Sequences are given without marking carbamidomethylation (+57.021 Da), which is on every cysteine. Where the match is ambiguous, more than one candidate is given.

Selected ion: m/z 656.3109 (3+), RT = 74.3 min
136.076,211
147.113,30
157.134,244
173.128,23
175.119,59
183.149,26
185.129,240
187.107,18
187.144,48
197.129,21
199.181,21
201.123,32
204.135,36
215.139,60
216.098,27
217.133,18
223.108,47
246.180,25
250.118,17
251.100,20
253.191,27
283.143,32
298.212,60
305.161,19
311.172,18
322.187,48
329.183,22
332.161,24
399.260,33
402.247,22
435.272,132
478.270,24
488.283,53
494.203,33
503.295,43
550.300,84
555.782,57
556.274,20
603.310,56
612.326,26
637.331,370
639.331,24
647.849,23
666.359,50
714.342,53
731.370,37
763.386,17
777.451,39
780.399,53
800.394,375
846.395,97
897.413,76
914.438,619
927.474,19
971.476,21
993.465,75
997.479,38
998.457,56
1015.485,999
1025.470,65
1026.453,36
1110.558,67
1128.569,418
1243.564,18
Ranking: {"VSYFGGISYFDQDGNLGK": 0.90}
Elemental formula: C90H127N21O29
Calculated monoisotopic mass: 1965.9109 Da
Error: +0.0 ppm
Taxon: Segatella baroniae
Precursor neutral mass: 1965.911 Da
Assignments: 136.076 = Y immonium | 147.113 = y(1) | 187.107 = b(2) | 204.135 = y(2) | 332.161 = b(3)-H2O | 488.283 = y(5) | 603.310 = y(6) | 714.342 = y(7)-NH3 | 731.370 = y(7) | 846.395 = y(8) | 993.465 = y(9) | 1243.564 = y(11)
Probably co-isolated: ALLTNYSDIFR, 2+, precursor 656.85. Ions: 175.119 = y(1) | 185.129 = b(2) | 298.212 = b(3) | 322.187 = y(2) | 399.260 = b(4) | 435.272 = y(3) | 550.300 = y(4) | 637.331 = y(5) | 800.394 = y(6) | 914.438 = y(7) | 1015.485 = y(8) | 1128.569 = y(9)

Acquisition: The sample is from Segatella baroniae B14. Prevotella bryantii B14 was grown anaerobically with or without monensin (ethanol vehicle control) and sampled over 72 h for label-free proteomics. The design compares monensin-treated and control cultures across time points, with triplicate cultures. Sample conditions: strain: B14; material: cells; medium: M2-B. Peptides were generated by digestion with trypsin. Instrument: Q Exactive HF (fragmentation by HCD).